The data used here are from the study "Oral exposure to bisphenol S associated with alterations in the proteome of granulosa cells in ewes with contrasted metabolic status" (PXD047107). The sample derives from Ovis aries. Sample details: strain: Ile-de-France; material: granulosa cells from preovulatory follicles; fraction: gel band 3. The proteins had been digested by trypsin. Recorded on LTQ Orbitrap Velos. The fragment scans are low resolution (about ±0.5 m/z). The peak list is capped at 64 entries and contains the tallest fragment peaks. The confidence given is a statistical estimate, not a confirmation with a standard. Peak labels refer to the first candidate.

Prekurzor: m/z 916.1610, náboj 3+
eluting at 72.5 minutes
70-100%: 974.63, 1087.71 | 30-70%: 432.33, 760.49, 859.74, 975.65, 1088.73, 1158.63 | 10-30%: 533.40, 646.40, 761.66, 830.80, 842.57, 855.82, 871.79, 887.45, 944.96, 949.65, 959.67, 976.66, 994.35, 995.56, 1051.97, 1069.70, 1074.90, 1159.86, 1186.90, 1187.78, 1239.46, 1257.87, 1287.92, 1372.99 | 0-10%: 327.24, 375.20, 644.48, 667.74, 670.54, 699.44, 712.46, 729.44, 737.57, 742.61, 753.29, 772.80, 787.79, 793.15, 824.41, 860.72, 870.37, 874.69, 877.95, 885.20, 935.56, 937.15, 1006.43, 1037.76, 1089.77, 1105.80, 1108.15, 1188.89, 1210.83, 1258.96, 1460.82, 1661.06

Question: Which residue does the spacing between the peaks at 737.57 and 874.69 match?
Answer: Gap: 137.12 | Match: histidine (H) | Residue mass: 137.06

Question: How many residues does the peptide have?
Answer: Length: 27 residues.

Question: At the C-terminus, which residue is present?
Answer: Residue: arginine (R).

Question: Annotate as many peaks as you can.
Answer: b4 (327.24) | y3 (375.20) | y4 (432.33) | y5 (533.40) | y6 (646.40) | b8 (737.57) | y7-H2O (742.61) | y7 (760.49) | y7 iso1 (761.66) | b23^3 or b16-NH3^2 (772.80) | b17^2 (830.80) | y8-NH3 (842.57) | y8 (859.74) | y8 iso1 (860.72) | b9 (874.69) | b18^2 (887.45) | b19-H2O^2 (935.56) | y18^2 (937.15) | b19^2 (944.96) | y9 (974.63) | y9 iso1 (975.65) | b20^2 (994.35) | y10-H2O (1069.70) | y10 (1087.71) | y10 iso1 (1088.73) | y21^2 (1105.80) | y11 or b24^2 (1186.90) | y23^2 (1210.83) | y24^2 (1239.46) | y12 (1257.87) | y12 iso1 (1258.96) | y13 (1372.99)

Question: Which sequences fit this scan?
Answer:
#1 GLVGPLEAHKEGSVDAVLDVNLTGTVR (0.99)

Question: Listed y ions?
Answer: y3, y4, y5, y6, y7, y8, y9, y10, y12, y13, y18, y21, y23 and y24.